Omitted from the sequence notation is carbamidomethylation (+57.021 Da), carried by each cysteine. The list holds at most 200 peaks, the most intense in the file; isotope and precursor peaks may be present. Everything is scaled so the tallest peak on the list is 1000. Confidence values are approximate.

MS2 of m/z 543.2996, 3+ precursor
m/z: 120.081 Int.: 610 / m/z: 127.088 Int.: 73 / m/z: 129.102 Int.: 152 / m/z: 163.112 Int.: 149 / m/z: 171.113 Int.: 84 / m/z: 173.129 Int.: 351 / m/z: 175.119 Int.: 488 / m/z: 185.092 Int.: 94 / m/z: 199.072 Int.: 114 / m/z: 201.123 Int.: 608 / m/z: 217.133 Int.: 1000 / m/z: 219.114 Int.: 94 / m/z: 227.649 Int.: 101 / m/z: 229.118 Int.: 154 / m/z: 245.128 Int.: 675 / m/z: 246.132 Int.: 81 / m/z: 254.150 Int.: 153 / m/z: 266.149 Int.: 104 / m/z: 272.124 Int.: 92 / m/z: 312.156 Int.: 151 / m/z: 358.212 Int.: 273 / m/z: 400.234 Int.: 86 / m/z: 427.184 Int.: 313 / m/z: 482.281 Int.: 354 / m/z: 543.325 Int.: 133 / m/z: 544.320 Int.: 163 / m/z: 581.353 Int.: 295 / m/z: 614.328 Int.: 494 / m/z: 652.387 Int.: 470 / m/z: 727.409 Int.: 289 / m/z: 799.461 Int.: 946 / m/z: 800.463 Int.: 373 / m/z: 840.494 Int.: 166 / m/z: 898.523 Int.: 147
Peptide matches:
1. ESLDLATVFAVVHAR (90%)
Modified residues: none | Molecular formula: C73H118N20O22 | Theoretical neutral mass: 1626.8730 Da | Backbone bonds with an ion: 6 of 14 | From protein: GYF domain-containing protein (MXAN_2752, Q1D8Q4) | Location: 563-577 | Precursor neutral mass: 1626.877 Da | Order not shown by the fragments: E1-T7, V12-A14
Ion assignments: y(7) = 799.461 | imm(F) = 120.081 | int SL = 201.123 | y(1) = 175.119 | y(6) = 652.387 | y(7) isotope = 800.463 | y(4) = 482.281 | int SL-28 = 173.129 | b(4)-18 = 427.184 | y(5) = 581.353 | int LD = 229.118 | b(3)-18 = 312.156 | y(8) = 898.523 | b(2)-18 = 199.072 | int FA = 219.114 | y(7)^2 = 400.234 | int AV = 171.113

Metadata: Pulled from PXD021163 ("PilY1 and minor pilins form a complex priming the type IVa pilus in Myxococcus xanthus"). Sampled organism(s): Myxococcus xanthus DK 1622. Experimental condition: strain: DK1622 derivative. Proteolytic enzyme: trypsin. Data were collected on Q Exactive.